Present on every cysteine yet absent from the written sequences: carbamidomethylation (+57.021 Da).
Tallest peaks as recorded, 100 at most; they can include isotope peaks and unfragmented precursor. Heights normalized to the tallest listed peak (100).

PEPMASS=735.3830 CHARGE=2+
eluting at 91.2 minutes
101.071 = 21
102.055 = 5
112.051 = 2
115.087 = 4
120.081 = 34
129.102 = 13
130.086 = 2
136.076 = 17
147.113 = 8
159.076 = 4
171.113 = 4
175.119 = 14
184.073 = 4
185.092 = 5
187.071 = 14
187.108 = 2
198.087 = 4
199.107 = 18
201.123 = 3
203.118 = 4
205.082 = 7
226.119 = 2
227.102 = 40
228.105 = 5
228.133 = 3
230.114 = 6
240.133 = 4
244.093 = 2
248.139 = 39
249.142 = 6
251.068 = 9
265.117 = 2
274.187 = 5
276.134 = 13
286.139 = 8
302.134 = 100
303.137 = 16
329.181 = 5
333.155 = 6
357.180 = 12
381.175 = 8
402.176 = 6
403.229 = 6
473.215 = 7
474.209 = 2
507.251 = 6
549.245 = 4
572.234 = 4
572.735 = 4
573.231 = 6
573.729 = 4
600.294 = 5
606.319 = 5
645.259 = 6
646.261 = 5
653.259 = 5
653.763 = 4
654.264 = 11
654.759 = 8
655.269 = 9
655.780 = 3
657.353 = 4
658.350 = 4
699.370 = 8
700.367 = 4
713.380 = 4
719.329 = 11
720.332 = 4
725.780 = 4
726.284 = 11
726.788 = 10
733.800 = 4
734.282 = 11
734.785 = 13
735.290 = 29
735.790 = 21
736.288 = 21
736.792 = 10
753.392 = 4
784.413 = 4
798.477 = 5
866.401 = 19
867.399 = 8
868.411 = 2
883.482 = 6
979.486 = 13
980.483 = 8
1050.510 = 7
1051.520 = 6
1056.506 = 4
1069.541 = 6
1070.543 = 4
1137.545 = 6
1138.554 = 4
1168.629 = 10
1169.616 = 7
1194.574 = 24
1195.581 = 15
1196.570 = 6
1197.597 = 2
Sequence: IGDAIKDAVEGVPEG
Conf.: fairly high, 90%
Modified residues: none
Elemental formula: C63H104N16O24
Monoisotopic mass: 1468.7409 Da
Error: +7.1 ppm
Explained intensity: 22%
Backbone bonds with an ion: 9 of 14
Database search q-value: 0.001
Source protein: Antifreeze protein (D9Q98_007846, A0A9D4THN4)
Protein positions: 135-149
Explained peaks: y2 (205.08), y3 (302.13), b2 (171.11), b3 (286.14), b4 (357.18), b7 (713.38), b8 (784.41), b9 (883.48), b11 (1069.54), b12 (1168.63), y2-H2O (187.07), a4 (329.18), GDA internal (244.09), imm(E) (102.06), y3 isotope (303.14), b11 isotope (1070.54)

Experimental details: The biological material was derived from Chlorella vulgaris. The study compares protein extraction from the green alga Chlorella vulgaris by classical microwave treatment and by a self-developed spark discharge (plasma), and looks at protein modifications to judge which method is gentler. Proteins were recovered from the supernatant and the pellet, processed either directly after treatment or after 2 h incubation on ice. Experimental condition: material: whole cells; treatment: spark discharge; extract: pellet; time: directly processed. Peptides were generated by digestion with trypsin. Recorded with HCD fragmentation (instrument: Q Exactive).